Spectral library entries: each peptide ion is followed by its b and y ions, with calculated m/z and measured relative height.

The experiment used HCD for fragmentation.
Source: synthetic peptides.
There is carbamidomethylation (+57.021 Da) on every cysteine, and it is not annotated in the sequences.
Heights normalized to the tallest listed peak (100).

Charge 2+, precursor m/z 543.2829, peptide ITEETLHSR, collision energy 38
<pre>
175.1190:28% "y1";
215.1390:28% "b2";
256.6506:3% "y4^2+";
262.1510:41% "y2";
307.1745:7% "y5^2+";
344.1816:2% "b3";
371.6957:6% "y6^2+";
399.2099:60% "y3";
436.2170:7% "y7^2+";
473.2242:2% "b4";
486.7409:19% "y8^2+";
512.2939:38% "y4";
613.3416:81% "y5";
742.3842:83% "y6";
871.4268:100% "y7";
911.4469:1% "b8";
972.4745:80% "y8"
</pre>

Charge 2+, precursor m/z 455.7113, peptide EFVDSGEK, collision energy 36
<pre>
147.1128:49% "y1";
276.1554:14% "y2";
277.1183:6% "b2";
333.1768:26% "y3";
420.2089:94% "y4";
535.2358:100% "y5";
634.3043:48% "y6";
781.3727:5% "y7"
</pre>

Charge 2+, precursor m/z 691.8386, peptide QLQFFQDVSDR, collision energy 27
<pre>
175.1190:15% "y1";
242.1499:35% "b2";
290.1459:5% "y2";
370.2085:26% "b3";
377.1779:36% "y3";
433.7038:4% "y7^2+";
476.2463:27% "y4";
507.2380:3% "y8^2+";
517.2769:7% "b4";
571.2673:9% "y9^2+";
591.2733:49% "y5";
627.8093:3% "y10^2+";
664.3453:3% "b5";
719.3318:72% "y6";
866.4003:94% "y7";
1013.4687:100% "y8";
1141.5272:72% "y9";
1254.6113:4% "y10"
</pre>

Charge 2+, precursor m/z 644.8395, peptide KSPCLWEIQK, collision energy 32
<pre>
147.1128:20% "y1";
216.1343:19% "b2";
275.1714:17% "y2";
386.6942:1% "b6^2+";
388.2554:16% "y3";
451.2155:2% "b7^2+";
473.2177:1% "b4";
488.7497:2% "y7^2+";
517.2980:16% "y4";
537.2761:100% "y8^2+";
571.7868:2% "b9^2+";
580.7921:7% "y9^2+";
586.3018:5% "b5";
703.3774:27% "y5";
772.3810:7% "b6";
816.4614:22% "y6";
901.4236:16% "b7";
976.4921:20% "y7";
1014.5077:11% "b8";
1073.5448:55% "y8";
1142.5663:6% "b9";
1160.5769:20% "y9"
</pre>

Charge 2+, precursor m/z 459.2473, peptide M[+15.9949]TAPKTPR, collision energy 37
<pre>
175.1190:20% "y1";
249.0903:34% "b2";
272.1717:14% "y2";
299.6872:39% "y5^2+";
320.1275:7% "b3";
335.2057:11% "y6^2+";
373.2194:14% "y3";
385.7296:6% "y7^2+";
501.3144:12% "y4";
598.3671:100% "y5";
669.4042:30% "y6";
770.4519:9% "y7"
</pre>

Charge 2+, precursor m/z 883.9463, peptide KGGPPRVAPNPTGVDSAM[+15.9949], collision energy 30
<pre>
166.0532:63% "y1";
186.1237:4% "b2";
237.0903:39% "y2";
243.1452:4% "b3";
324.1224:20% "y3";
439.1493:19% "y4";
487.7802:11% "b10^2+";
536.3065:7% "b11^2+";
538.2177:4% "y5";
586.8304:24% "b12^2+";
593.3518:7% "b6";
595.2392:13% "y6";
615.3411:43% "b13^2+";
664.8753:39% "b14^2+";
692.4202:7% "b7";
722.3888:100% "b15^2+";
762.8774:15% "y15^2+";
763.4573:48% "b8";
765.9048:48% "b16^2+";
791.3881:9% "y16^2+";
793.3397:43% "y8";
801.4233:67% "b17^2+";
819.8989:7% "y17^2+";
860.5101:4% "b9";
974.5530:87% "b10";
1004.4354:15% "y10";
1071.6058:4% "b11";
1172.6534:17% "b12";
1229.6749:11% "b13";
1328.7433:20% "b14";
1443.7703:11% "b15";
1638.7904:4% "y17"
</pre>